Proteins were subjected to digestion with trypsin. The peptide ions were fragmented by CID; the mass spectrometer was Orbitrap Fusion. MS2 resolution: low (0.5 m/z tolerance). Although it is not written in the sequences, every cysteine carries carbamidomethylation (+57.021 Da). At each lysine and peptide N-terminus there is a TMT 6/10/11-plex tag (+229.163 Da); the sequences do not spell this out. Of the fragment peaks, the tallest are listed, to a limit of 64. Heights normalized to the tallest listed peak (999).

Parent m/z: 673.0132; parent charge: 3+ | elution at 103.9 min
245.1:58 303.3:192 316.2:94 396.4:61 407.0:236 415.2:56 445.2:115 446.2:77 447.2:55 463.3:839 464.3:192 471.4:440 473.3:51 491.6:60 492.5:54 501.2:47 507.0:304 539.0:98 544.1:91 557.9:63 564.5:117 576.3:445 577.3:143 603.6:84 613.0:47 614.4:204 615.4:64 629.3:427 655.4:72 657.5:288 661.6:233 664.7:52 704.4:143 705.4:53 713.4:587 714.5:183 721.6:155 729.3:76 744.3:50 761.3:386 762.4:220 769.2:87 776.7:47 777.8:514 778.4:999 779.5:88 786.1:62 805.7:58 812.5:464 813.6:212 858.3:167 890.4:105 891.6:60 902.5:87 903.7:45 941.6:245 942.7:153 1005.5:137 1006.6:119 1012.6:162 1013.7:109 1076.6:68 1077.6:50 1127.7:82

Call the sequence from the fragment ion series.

Charge 3+ and m/z 673.0132 put the neutral mass of the precursor at 2016.018 Da.

Reading the y ions from the C-terminus, with water plus a proton (19.018) as the start:
y2 303.3: +284.3 = a gap that may be F + H, or H + M(+15.99), or Q + R (this step gives no order)
y3 463.3: +160.0 = C(+57.02)
y4 576.3: +113.0 = L/I
y5 704.4: +128.1 = Q
y6 761.3: +56.9 = G
y7 890.4: +129.1 = E
y8 1005.5: +115.1 = D
y9 1076.6: +71.1 = A
Last y ion to MH+: 940.4 = a stretch that the mass alone does not identify

For the b series, read from the N-terminus and start from a proton (1.007):
b? 614.4: +613.4 = a stretch that the mass alone does not identify
b? 713.4: +99.0 = V
b? 812.5: +99.1 = V
b? 941.6: +129.1 = E
b? 1012.6: +71.0 = A
b? 1127.7: +115.1 = D

Combined: <gap 613.4>VVEADEGQLC<gap 284.3>. These steps give only the mass of each gap. I and L are not distinguished.

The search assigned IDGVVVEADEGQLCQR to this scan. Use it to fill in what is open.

- (tmt)-IDGV: calculated 613.364, observed 613.4
- QR: calculated 284.160, observed 284.3
Calculated mass 2016.015 Da; observed 2016.018 Da.

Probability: 99%
Labelled peaks: y2+ = 303.3 | y3+ = 463.3 | y4+ = 576.3 | y5+ = 704.4 | y6+ = 761.3 | y7+ = 890.4 | y8+ = 1005.5 | y9+ = 1076.6 | y9++ = 539.0 | y10++ = 603.6 | b4+ = 614.4 | b5+ = 713.4 | b6+ = 812.5 | b6++ = 407.0 | b7+ = 941.6 | b7++ = 471.4 | b8+ = 1012.6 | b8++ = 507.0 | b9+ = 1127.7 | b9++ = 564.5 | b10++ = 629.3 | b11++ = 657.5 | b12++ = 721.6 | b13++ = 777.8 | b14++ = 858.3 | y3-H2O+ = 445.2 | y6-NH3+ = 744.3 | b13-H2O++ = 769.2 | y3+ 13C = 464.3 | y4+ 13C = 577.3 | b4+ 13C = 615.4 | y5+ 13C = 705.4 | b5+ 13C = 714.5 | y6+ 13C = 762.4 | b6+ 13C = 813.6 | b7+ 13C = 942.7 | b8+ 13C = 1013.7 | y9+ 13C = 1077.6